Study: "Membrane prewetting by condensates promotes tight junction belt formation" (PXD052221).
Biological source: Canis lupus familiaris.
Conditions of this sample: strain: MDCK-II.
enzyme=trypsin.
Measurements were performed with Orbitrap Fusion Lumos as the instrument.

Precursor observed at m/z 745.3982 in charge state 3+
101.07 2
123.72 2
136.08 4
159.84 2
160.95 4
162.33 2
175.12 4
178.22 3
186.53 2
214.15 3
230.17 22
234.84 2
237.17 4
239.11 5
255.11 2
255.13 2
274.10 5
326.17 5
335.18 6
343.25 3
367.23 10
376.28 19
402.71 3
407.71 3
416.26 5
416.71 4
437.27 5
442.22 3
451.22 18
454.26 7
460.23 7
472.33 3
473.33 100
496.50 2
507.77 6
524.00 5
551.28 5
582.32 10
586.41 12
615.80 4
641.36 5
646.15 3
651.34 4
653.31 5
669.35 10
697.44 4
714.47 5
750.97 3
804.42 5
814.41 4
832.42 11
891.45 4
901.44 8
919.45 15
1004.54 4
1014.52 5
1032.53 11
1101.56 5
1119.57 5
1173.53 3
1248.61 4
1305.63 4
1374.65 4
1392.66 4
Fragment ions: 376.28 = y1 | 473.33 = y2 | 237.17 = y2²⁺ | 586.41 = y3 | 714.47 = y4 | 367.23 = b1 | 454.26 = b2 | 582.32 = b3 | 669.35 = b4 | 335.18 = b4²⁺ | 832.42 = b5 | 416.71 = b5²⁺ | 919.45 = b6 | 460.23 = b6²⁺ | 1032.53 = b7 | 1119.57 = b8 | 1248.61 = b9 | 1305.63 = b10 | 653.31 = b10²⁺ | 1392.66 = b11 | 697.44 = y4-NH3 | 651.34 = b4-H2O | 326.17 = b4-H2O²⁺ | 814.41 = b5-H2O | 407.71 = b5-H2O²⁺ | 901.44 = b6-H2O | 451.22 = b6-H2O²⁺ | 1014.52 = b7-H2O | 507.77 = b7-H2O²⁺ | 1101.56 = b8-H2O | 551.28 = b8-H2O²⁺ | 615.80 = b9-H2O²⁺ | 1374.65 = b11-H2O | 804.42 = a5 | 891.45 = a6 | 1004.54 = a7 | 274.10 = int SEG | 101.07 = immonium Q | 136.08 = immonium Y | 230.17 = tag ion
Candidate peptides:
* [TMT6plex]-HSQSYSLSEGSQQLPK[TMT6plex] | high, 99%
Formula: C91[13C]8H158N24[15N]2O32
Calculated monoisotopic mass: 2233.1745 Da
Precursor mass error: -0.8 ppm
Bond coverage: 15 of 15
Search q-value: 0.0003
Protein: Annexin (A0A8C0SH89)
Location: 5-20
Neutral mass: 2233.173 Da
Stretches of unproven order: none